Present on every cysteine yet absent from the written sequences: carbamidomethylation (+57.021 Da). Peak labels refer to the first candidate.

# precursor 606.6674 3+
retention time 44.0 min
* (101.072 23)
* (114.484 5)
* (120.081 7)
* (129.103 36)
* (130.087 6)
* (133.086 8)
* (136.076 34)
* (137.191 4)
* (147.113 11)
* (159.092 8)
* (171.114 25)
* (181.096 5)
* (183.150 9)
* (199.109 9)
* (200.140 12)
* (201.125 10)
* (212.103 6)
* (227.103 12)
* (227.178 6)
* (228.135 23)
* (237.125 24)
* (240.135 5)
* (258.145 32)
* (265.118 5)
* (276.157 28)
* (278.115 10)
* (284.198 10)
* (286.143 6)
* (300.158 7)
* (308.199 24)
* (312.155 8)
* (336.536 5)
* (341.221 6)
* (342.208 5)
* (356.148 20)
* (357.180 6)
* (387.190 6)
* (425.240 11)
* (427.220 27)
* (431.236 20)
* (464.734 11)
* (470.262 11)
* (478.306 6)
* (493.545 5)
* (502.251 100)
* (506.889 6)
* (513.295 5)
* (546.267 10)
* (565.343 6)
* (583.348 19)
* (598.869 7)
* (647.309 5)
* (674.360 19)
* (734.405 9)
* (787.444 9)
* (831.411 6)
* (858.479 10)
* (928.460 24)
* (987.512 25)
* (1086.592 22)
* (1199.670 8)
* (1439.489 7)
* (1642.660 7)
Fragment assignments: {"502.251": "y4", "129.103": "y1-H2O", "258.145": "y2-H2O", "276.157": "y2", "427.220": "int(PTLD)", "928.460": "y8", "308.199": "int(LPP)", "356.148": "int(PEE)", "583.348": "b6", "464.734": "y8++", "470.262": "b5", "147.113": "y1", "284.198": "int(IGL)", "300.158": "b3", "357.180": "b4", "130.087": "y1-NH3", "286.143": "int(DIG)", "831.411": "y7", "565.343": "b6-H2O", "387.190": "y3-H2O"}
Matches:
  ADIGLLPPLPTLDPEEK (99%)
PTMs: none; Elemental formula: C83H136N18O27; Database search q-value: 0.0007; Observed mass: 1816.980 Da; Order taken from the database: A1-I3, P7-L9, T11-D13, P14-E15

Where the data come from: The protease here was trypsin. Spectra were acquired by HCD fragmentation; the instrument was Q Exactive.